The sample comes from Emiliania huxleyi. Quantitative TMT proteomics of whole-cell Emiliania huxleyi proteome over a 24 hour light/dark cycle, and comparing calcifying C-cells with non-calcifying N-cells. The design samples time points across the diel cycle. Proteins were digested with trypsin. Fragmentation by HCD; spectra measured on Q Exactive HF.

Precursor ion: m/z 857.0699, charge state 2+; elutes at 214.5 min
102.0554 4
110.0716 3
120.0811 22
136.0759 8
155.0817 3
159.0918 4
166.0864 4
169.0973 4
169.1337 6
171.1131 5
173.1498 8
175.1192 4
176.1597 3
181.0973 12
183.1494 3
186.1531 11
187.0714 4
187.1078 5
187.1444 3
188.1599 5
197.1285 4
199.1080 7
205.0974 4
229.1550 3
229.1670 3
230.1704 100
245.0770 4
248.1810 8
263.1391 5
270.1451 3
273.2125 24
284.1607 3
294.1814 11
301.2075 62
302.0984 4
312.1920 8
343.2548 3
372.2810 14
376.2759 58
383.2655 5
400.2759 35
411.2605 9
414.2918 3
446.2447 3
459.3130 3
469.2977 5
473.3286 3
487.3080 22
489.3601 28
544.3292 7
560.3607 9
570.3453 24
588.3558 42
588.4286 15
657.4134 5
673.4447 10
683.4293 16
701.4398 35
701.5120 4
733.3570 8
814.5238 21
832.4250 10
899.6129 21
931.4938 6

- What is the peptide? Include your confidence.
  1. (tmt)-AVSTLLPTIVIK(tmt) [firm, 99%]

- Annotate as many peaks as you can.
  y1 376.2759
y2 489.3601
y3 588.4286
y4 701.5120
y6 899.6129
b1 301.2075
b2 400.2759
b3 487.3080
b4 588.3558
b5 701.4398
b6 814.5238
b3-H2O 469.2977
b4-H2O 570.3453
b5-H2O 683.4293
a1 273.2125
a2 372.2810
a3 459.3130
a4 560.3607
a5 673.4447
internal-VS-H2O 169.0973
internal-PT-CO 171.1131
internal-PT-H2O 181.0973
internal-VS 187.1078
internal-PT 199.1080
internal-LPT-H2O 294.1814
internal-LPT 312.1920
internal-PTIV 411.2605
intact tag 230.1704

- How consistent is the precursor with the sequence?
  The theoretical value, m/z 857.0681, yields a relative error of +2.0 ppm.